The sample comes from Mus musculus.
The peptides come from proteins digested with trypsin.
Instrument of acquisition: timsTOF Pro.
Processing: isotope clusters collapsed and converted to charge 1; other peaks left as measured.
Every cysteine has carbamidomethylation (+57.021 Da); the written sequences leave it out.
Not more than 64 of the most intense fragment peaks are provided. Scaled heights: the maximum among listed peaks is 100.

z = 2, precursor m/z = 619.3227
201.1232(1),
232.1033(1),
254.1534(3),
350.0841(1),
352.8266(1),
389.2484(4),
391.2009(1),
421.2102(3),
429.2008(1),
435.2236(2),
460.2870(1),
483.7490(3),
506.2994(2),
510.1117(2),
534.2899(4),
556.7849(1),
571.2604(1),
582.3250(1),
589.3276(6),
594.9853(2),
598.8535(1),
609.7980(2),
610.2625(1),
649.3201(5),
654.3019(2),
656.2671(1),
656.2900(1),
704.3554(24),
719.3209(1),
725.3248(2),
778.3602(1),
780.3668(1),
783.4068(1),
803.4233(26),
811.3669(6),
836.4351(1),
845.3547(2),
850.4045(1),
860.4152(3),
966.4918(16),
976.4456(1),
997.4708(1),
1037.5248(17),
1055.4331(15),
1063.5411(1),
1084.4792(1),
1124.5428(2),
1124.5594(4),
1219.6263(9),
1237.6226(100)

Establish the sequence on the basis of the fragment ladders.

The precursor at m/z 619.3227 with charge 2+ has a neutral mass of 1236.631 Da.

The y-ion series, read from the C-terminus, with a start of 19.018 (water plus a proton):
y? 389.2484: +370.2306 = a gap (residues unknown)
y? 460.2870: +71.0386 = A
y? 589.3276: +129.0406 = E
y? 704.3554: +115.0278 = D
y? 803.4233: +99.0679 = V
y? 966.4918: +163.0685 = Y
y? 1037.5248: +71.0330 = A
y? 1124.5594: +87.0346 = S
Last y -> MH+ (whole peptide): 113.08 = L/I

b series from the N-terminal end, starting value H+ (1.007):
b2 201.1232: +200.1159 = a gap that could be L/I + S, or T + V
b4 435.2236: +234.1004 = a gap that could be A + Y, or F + S, or H + P
b5 534.2899: +99.0663 = V
b6 649.3201: +115.0302 = D
b7 778.3602: +129.0401 = E
b? 1063.5411: +285.1809 = a gap (residues unknown)
Step from the last b ion to MH+ less water: 156.09 = R

Given the precursor mass, the b ion at 1063.5411 and the y ion at 389.2484 break bonds that are 214.14 apart: a gap that could be L/I + T

These singly charged ions give only part of the sequence: LSAYVDEA[214.14]R. L = Leu or Ile.

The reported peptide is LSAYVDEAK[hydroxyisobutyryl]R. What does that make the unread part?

K[hydroxyisobutyryl] weighs 214.132, for the gap of 214.14.
The peptide's calculated mass is 1236.635 Da.

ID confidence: 0.90
Annotation: y2 (389.2484) | y3 (460.2870) | y4 (589.3276) | y5 (704.3554) | y6 (803.4233) | y7 (966.4918) | y7^2 (483.7490) | y8 (1037.5248) | y9 (1124.5594) | b2 (201.1232) | b4 (435.2236) | b5 (534.2899) | b6 (649.3201) | b7 (778.3602) | b9 (1063.5411) | b3-H2O (254.1534) | a5 (506.2994) | int(SAYV) (421.2102)